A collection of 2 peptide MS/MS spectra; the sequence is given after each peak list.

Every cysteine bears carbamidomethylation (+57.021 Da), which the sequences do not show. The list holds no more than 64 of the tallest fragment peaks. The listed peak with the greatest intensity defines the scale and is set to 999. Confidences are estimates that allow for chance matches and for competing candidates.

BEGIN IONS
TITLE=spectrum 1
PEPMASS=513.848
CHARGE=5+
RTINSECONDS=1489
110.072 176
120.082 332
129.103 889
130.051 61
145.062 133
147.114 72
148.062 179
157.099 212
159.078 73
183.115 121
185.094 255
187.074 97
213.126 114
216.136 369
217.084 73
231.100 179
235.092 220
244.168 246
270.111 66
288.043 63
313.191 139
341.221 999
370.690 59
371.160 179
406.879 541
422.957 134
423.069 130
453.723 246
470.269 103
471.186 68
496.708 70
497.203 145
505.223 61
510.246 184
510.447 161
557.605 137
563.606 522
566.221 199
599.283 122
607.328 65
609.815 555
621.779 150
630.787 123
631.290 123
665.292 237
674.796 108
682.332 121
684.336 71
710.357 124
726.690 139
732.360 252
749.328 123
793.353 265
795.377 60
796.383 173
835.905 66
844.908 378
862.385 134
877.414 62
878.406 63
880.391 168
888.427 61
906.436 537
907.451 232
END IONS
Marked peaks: y1 +K = 147.114 | y2 +P = 244.168 | y3 +P = 341.221 | y4 +E = 470.269 | y5 +H = 607.328 | y8 +PSD = 906.436 | y8 2+ = 453.723 | y11 2+ +PSK = 609.815 | y11 3+ = 406.879 | y14 2+ +GGS = 710.357 | y16 2+ +GD = 796.383 | y17 2+ +P = 844.908 | y17 3+ = 563.606 | y20 3+ +FSK = 684.336 | y22 3+ +GS = 732.360 | b2 +PS = 185.094 | b4 +GE = 371.160 | b8 = 749.328 | b9 +K = 877.414 | b14 2+ = 630.787 | y1-H2O = 129.103 | y8-H2O = 888.427 | y17-H2O 2+ = 835.905 | b6-H2O = 497.203 | b14-H2O 2+ = 621.779 | b15-H2O 2+ = 665.292 | a2 = 157.099 | precursor-H2O 5+ = 510.246 | precursor-NH3 5+ = 510.447 | SG internal = 145.062 | GE-CO internal = 159.078 | GE internal = 187.074 | SK internal = 216.136 | PGD internal = 270.111 | SKP internal = 313.191 | PGDGGS internal = 471.186 | immonium H = 110.072 | immonium F = 120.082 | b14 2+ M+1 = 631.290
Possible peptides:
* PSGEGSFSKPGDGGSPSKPSDHEPPK: 99%

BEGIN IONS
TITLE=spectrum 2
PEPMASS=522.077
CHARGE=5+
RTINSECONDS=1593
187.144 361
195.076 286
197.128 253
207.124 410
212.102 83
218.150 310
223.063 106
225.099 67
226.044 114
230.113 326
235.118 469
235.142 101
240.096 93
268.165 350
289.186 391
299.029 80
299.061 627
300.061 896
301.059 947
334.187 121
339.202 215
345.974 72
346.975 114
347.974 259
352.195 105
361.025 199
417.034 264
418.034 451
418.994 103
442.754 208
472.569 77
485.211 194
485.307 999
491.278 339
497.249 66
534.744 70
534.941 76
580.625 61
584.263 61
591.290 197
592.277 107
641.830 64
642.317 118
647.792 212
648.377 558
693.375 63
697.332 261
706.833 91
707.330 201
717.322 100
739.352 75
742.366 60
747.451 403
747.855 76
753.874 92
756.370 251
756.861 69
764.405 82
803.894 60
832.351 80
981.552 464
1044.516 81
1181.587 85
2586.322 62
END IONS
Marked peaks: y2 +AK = 218.150 | y3 +A = 289.186 | y5 +PV = 485.307 | y6 +Y = 648.377 | y7 +V = 747.451 | y8 2+ +H = 442.754 | y9 +P = 981.552 | y9 2+ = 491.278 | b2 +TQ = 230.113 | b12 2+ = 706.833 | b13 2+ +V = 756.370 | b2-H2O = 212.102 | b13-NH3 2+ = 747.855 | b14-H2O 2+ = 803.894 | PVA internal = 268.165 | PHV internal = 334.187 | PVAA internal = 339.202 | TIH internal = 352.195 | PHVY internal = 497.249 | PHVYPV internal = 693.375 | b12 2+ M+1 = 707.330
Possible peptides:
* TQTIHSTYSHQQVIPHVYPVAAK picked at isotope +1: 90%

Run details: The sample derives from Homo sapiens. Proteins were cut into peptides with trypsin. The fragmentation method was HCD.